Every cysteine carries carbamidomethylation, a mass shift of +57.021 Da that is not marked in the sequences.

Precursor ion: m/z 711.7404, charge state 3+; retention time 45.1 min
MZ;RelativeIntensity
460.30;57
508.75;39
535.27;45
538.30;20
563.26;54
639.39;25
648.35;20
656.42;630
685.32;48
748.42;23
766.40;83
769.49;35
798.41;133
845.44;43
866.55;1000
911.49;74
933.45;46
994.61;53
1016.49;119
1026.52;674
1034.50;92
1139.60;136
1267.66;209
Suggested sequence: YPPPTELLDLQPLPVTALR [almost certain, 98%]
Theoretical neutral mass: 2132.1881 Da; Mass error: +5.3 ppm; Share of listed intensity explained: 84%; Bonds covered: 9 of 18
Explained peaks: y4 at 460.30, y6 at 656.42, y7 at 769.49, y8 at 866.55, y9 at 994.61, b6 at 685.32, b7 at 798.41, b8 at 911.49, b9 at 1026.52, b10 at 1139.60, b11 at 1267.66, y6-NH3 at 639.39

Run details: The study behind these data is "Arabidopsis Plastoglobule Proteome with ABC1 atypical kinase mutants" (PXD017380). Organism(s): Arabidopsis thaliana. Sample details: strain: Col-0; time: 2.5 weeks growth; medium: soil, 16 hour photoperiod. Enzyme: trypsin. Source instrument: Q Exactive.